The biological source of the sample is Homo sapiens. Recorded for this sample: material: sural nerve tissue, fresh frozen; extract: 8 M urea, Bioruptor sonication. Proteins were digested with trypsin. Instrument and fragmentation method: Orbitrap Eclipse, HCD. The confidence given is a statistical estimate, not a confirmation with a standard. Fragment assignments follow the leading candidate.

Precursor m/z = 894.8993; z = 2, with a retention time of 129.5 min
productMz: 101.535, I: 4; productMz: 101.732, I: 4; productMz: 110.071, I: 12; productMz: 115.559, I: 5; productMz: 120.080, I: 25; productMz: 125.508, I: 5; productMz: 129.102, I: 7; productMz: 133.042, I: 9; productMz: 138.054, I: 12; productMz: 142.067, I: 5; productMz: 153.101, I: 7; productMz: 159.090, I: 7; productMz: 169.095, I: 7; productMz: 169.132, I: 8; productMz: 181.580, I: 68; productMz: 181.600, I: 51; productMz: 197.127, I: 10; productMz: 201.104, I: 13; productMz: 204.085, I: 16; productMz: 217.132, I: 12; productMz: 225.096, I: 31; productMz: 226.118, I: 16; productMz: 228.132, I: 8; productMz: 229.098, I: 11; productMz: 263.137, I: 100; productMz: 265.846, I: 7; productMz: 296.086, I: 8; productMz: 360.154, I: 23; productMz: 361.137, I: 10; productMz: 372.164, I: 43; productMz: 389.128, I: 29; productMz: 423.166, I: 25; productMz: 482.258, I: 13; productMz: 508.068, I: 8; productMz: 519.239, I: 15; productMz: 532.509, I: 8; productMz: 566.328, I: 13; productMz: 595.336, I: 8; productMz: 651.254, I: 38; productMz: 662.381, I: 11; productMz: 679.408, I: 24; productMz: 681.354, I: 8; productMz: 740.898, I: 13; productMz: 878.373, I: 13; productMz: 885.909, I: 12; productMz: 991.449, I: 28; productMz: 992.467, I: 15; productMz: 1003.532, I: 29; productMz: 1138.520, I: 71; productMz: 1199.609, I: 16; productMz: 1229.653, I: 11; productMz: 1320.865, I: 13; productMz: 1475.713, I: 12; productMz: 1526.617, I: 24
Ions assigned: 263.137: y(2) | 423.166: y(3) | 651.254: y(5) | 225.096: b(2) | 372.164: b(3) | 519.239: b(4) | 878.373: b(7) | 991.449: b(8) | 1138.520: b(9) | 1526.617: b(12) | 201.104: int(PM-CO) | 229.098: int(PM) | 360.154: int(PFD) | 389.128: int(PMC[+57.0215]) | 110.071: Imm-H | 120.080: Imm-F | 133.042: Imm-C(cam)
Rank 1: SHFFPFDLFPMC[+57.0215]PF (confident)
Elemental formula: C89H113N17O19S2
Calculated monoisotopic mass: 1787.7840 Da
Error: +0.0 ppm
Bonds covered: 8 of 13
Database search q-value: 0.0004
Protein's organism: Homo sapiens
Precursor neutral mass: 1787.784 Da
Termini: one end was not made by the enzyme